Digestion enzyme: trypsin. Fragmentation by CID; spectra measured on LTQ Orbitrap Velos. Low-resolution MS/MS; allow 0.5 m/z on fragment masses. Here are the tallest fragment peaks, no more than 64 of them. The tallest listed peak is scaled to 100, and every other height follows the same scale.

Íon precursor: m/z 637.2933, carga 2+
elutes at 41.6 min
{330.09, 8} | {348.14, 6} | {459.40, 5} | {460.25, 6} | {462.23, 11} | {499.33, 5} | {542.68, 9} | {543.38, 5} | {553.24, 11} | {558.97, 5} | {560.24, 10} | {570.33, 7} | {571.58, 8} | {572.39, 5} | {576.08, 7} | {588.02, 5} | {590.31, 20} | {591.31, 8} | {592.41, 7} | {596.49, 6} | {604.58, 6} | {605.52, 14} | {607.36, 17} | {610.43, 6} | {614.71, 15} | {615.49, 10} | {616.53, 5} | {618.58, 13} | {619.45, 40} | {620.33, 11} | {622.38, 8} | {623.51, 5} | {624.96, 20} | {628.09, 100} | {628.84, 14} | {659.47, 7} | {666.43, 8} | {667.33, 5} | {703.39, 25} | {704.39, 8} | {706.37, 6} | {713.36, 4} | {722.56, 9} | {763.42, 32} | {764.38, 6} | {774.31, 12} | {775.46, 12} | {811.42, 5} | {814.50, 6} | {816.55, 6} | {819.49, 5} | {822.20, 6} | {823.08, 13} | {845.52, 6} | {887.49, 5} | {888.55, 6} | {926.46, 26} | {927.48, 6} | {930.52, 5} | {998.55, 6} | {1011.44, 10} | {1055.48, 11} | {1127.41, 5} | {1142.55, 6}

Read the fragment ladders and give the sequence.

Precursor (2+) at m/z 637.2933: neutral mass 1272.572 Da.

From the C-terminus, the y series, with water plus one proton (19.018) as its origin:
y? 460.25: +441.23 = a stretch of undetermined residues
y? 607.36: +147.11 = tentatively F, or M(+15.99)
y? 706.37: +99.01 = V
y? 763.42: +57.05 = G
y? 926.46: +163.04 = Y
y? 1055.48: +129.02 = E
y? 1142.55: +87.07 = S
Going from the last y ion to the whole peptide (MH+): 131.03 = M

b ions: N-terminus first, starting mass one proton (1.007):
b? 348.14: +347.13 = a stretch of undetermined residues
b? 814.50: +466.36 = a stretch of undetermined residues
b? 998.55: +184.05 = a gap, perhaps A + L/I, or P + S
b? 1127.41: +128.86 = E
Final b -> MH+ less water: 128.16 = K/Q

What the steps support is MSEYGV{147.11}{184.05}E(K/Q); they leave the rest open.

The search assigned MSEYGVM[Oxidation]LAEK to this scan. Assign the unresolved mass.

Gap 147.11 -> M[Oxidation] (147.035)
Gap 184.05 -> LA (184.121)
Peptide mass: 1272.573 Da (calculated).

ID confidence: confident
Explained peaks:
  330.09 b_3-H2O or y_3-NH3
  348.14 b_3
  460.25 y_4
  590.31 y_5-NH3
  591.31 y_5-NH3 13C
  607.36 y_5
  628.09 precursor-H2O++
  706.37 y_6
  763.42 y_7
  764.38 y_7 13C
  814.50 b_7
  926.46 y_8
  998.55 b_9
  1055.48 y_9
  1127.41 b_10
  1142.55 y_10